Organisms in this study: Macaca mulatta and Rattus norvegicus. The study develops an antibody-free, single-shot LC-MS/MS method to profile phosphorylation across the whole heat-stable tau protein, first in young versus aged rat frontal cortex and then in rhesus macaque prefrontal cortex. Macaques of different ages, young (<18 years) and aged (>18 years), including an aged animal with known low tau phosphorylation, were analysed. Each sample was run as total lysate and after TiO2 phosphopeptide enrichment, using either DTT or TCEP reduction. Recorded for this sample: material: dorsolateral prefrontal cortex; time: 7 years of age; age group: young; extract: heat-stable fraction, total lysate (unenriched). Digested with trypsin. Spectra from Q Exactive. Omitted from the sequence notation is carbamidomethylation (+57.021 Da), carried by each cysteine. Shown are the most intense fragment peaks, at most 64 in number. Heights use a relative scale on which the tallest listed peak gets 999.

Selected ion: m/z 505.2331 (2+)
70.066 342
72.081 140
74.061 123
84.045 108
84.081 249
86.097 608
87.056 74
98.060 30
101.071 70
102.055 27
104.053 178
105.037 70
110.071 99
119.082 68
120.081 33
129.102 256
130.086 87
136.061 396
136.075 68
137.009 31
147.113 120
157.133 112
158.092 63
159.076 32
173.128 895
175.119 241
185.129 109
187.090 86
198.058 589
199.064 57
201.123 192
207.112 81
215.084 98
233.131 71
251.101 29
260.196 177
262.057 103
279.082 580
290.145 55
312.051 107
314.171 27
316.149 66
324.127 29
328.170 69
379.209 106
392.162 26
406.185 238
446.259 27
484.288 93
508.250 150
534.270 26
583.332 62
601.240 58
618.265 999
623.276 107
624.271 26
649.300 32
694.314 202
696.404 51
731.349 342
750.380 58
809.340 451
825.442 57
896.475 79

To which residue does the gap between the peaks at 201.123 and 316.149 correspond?
That is a gap of 115.026, so it matches aspartate (D) (residue mass 115.027).

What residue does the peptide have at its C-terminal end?
Arginine [R].

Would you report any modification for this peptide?
No, nothing to report.

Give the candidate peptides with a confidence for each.
  SLDADEFGR	99%

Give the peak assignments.
173.13 = a2, 86.10 = imm. L/I, 809.34 = y7, 175.12 = y1, 694.31 = y6, 201.12 = b2, 508.25 = y4, 84.05 = imm. E-H2O, 623.28 = y5, 379.21 = y3, 316.15 = b3, 158.09 = y1-NH3, 120.08 = imm. F, 102.06 = imm. E
Likely interfering peptide: LAELHADLK (2+, m/z 505.29): 147.11 = y1, 185.13 = b2, 260.20 = y2, 314.17 = b3, 446.26 = y4, 696.40 = y6, 750.38 = b7, 825.44 = y7